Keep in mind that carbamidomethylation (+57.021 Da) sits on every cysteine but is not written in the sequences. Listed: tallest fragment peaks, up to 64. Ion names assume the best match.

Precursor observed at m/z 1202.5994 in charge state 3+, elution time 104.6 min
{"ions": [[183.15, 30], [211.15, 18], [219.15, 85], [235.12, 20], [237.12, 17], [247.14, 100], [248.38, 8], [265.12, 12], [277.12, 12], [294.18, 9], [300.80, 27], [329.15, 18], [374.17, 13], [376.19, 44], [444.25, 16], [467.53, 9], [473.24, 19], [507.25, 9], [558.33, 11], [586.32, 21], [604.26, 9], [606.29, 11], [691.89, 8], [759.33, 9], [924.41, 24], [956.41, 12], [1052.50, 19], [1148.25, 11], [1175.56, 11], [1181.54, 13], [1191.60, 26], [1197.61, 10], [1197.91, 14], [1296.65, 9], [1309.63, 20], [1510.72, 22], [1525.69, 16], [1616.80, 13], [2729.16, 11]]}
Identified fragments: 219.15 a2, 235.12 int(PH), 247.14 b2, 277.12 int(FE), 329.15 y2, 374.17 int(FEP), 376.19 b3, 473.24 b4, 558.33 a5, 586.32 b5, 606.29 int(PHENK), 924.41 y7, 1052.50 y8, 1181.54 y9, 1191.60 b10, 1309.63 y10, 1510.72 y25++, 1525.69 y12
Rank 1: VFEPLPHENKPLTLSSYQTDKEKHDELTYF, probability 90%
Formula: C165H245N39O52; Error: +1.1 ppm; Explained intensity: 65%; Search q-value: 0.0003; Taxon: Rattus norvegicus; Neutral mass: 3604.776 Da

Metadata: The specimen is from Rattus norvegicus. Conditions of this sample: strain: Sprague-Dawley; material: liver; treatment: disulfiram; dose: 100 mg/kg body weight; medium: standard diet; time: 12 weeks. Proteins were subjected to digestion with trypsin. Instrument: Q Exactive; fragmentation: HCD.